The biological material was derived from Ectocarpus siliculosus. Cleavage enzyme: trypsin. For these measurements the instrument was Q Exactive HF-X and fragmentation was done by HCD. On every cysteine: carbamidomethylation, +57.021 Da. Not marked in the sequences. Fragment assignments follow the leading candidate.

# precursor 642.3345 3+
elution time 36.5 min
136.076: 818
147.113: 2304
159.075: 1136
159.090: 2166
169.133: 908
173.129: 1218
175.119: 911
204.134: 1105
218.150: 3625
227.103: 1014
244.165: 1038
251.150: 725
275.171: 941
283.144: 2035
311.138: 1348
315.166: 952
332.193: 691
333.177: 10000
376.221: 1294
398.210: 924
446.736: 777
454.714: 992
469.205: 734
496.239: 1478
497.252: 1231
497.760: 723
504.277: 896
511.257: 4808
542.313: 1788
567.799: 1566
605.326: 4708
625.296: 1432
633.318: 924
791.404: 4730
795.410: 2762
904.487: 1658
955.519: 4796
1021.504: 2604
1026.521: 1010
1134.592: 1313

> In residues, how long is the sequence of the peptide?
It contains 17 residues.

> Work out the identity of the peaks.
147.113 (y1) | 159.075 (internal TG) | 159.090 (imm. W) | 204.134 (y2) | 227.103 (internal PE) | 251.150 (b2) | 275.171 (y3) | 376.221 (y4) | 398.210 (b7++) | 446.736 (b8++) | 504.277 (y5) | 511.257 (b9++) | 567.799 (b10++) | 605.326 (y6) | 791.404 (y7) | 795.410 (b7) | 904.487 (y8) | 1021.504 (b9) | 1134.592 (b10)

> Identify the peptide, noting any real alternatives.
IHRETTGPELWTQTAGK - very strong

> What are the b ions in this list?
b2, b7, b8, b9 and b10.

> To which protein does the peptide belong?
Cysteine synthase (CYS, D7G5F6), residues 179 to 195.